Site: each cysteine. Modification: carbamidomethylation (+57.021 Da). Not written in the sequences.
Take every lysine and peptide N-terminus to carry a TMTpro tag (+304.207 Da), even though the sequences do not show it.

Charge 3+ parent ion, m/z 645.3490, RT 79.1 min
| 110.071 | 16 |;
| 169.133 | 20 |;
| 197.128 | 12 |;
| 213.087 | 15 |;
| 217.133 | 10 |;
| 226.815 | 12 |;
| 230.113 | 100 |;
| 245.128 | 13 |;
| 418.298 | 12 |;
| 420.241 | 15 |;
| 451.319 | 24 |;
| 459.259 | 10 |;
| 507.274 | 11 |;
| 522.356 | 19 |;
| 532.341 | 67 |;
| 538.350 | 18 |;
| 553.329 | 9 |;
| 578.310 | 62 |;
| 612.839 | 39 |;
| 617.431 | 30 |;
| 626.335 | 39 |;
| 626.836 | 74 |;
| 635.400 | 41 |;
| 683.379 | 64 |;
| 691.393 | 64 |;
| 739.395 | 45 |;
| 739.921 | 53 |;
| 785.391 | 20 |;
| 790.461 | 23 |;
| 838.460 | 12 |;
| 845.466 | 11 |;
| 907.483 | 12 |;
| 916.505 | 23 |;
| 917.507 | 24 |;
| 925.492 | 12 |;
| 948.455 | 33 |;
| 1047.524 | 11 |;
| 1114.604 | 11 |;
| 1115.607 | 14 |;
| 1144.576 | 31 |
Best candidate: DSAIVPVYYYVNAR
Confidence: very high
Mods: only the fixed ones
Chemical formula: C84[13C]7H137N19[15N]2O25
Calculated monoisotopic mass: 1933.0270 Da
Precursor error: -0.9 ppm
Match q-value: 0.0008
Observed mass: 1933.025 Da
Matched peaks: 785.391 y6, 948.455 y7, 1047.524 y8, 1144.576 y9, 420.241 b1, 507.274 b2, 578.310 b3, 691.393 b4, 790.461 b5, 459.259 int. VPVY
Looks chimeric with: FTGEVSLTGQPFVM(ox)EPSK [z=4] - 451.319 y1, 538.350 y2, 553.329 b2, 635.400 y3, 739.395 b4, 838.460 b5, 925.492 b6

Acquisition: Protease used: trypsin. Tandem mass spectra were obtained on Orbitrap Fusion Lumos.